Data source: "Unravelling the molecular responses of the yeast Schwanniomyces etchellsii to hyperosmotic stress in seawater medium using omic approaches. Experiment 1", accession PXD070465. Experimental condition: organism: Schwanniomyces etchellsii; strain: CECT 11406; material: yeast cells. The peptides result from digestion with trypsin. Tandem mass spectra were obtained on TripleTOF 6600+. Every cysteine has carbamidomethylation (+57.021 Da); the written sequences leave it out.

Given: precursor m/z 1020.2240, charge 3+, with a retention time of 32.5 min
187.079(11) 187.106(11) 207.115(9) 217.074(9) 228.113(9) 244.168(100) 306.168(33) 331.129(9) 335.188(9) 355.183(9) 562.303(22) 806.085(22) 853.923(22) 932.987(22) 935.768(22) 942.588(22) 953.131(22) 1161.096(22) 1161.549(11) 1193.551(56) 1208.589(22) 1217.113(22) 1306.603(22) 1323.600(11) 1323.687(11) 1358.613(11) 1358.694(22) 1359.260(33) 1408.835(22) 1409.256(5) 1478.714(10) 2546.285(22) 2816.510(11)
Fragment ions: 244.168 y2, 1217.113 b21++, 2546.285 b22, 1358.694 b24++, 562.303 b5-H2O, 1208.589 b21-NH3++
Match: SLHEIVRPEQFVTDSEHLTTILVAVPK
ID confidence: toss-up
Other candidates: none
Precursor neutral mass: 3057.650 Da